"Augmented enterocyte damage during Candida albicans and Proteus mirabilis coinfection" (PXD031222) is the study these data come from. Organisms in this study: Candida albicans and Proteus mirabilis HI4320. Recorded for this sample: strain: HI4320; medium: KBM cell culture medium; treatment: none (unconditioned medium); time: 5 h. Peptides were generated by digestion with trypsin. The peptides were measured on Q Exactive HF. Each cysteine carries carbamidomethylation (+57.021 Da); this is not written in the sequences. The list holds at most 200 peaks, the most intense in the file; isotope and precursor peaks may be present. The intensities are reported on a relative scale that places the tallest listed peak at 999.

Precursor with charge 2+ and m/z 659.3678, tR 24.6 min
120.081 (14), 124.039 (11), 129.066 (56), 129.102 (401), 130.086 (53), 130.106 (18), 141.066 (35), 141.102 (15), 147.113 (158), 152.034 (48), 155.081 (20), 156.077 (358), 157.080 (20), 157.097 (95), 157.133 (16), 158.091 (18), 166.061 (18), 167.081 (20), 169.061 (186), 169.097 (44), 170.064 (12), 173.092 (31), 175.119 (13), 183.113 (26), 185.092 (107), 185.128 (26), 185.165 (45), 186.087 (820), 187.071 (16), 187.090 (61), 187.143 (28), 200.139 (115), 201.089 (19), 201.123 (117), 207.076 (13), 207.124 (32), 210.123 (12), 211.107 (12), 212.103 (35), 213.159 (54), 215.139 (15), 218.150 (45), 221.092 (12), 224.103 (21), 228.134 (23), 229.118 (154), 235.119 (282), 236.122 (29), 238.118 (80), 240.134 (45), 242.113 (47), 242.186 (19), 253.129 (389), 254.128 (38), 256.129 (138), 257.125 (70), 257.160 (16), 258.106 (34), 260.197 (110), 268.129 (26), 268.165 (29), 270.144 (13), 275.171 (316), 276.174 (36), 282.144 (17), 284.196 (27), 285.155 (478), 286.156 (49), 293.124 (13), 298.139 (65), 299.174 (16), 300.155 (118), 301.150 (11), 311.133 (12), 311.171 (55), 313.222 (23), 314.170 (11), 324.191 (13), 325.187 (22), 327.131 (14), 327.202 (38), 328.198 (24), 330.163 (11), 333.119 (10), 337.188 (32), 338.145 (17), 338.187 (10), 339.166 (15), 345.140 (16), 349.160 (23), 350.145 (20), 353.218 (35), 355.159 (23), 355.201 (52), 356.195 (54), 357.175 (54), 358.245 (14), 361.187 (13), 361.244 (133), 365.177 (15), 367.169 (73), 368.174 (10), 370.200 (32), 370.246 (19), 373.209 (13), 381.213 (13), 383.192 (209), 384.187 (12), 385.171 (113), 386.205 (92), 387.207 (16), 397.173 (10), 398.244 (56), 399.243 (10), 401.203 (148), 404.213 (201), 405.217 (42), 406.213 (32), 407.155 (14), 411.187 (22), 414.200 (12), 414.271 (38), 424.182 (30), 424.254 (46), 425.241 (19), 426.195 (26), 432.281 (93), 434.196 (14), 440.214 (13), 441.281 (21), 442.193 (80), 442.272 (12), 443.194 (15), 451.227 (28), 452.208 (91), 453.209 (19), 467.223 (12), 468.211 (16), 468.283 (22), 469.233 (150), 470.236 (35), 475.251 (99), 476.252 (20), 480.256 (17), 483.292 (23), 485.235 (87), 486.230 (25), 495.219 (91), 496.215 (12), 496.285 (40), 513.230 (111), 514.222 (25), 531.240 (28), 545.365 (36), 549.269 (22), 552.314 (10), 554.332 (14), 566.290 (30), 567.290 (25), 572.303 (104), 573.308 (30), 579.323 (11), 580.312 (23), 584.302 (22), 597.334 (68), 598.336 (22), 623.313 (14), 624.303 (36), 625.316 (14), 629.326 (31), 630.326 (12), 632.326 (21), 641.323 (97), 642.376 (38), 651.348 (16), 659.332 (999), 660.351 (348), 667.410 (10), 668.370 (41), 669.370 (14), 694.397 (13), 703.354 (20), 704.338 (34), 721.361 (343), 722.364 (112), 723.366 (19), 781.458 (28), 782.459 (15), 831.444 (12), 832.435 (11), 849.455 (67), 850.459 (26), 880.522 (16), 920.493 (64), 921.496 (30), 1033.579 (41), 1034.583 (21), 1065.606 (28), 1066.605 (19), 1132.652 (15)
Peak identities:
  175.119 y1
  920.493 y7
  1132.652 y9
  186.087 b2
  299.174 b3
  398.244 b4
  554.332 b5
  572.303 b10 2+
  470.236 y4-H2O
  584.302 y5-NH3
  169.061 b2-NH3
  282.144 b3-NH3
  381.213 b4-NH3
  158.091 a2
  370.246 a4
  170.064 b2-NH3 isotope
  187.090 b2 isotope
  399.243 b4 isotope
  921.496 y7 isotope
Match: QGIVRYLEPSR (very weak)
Precursor neutral mass: 1316.721 Da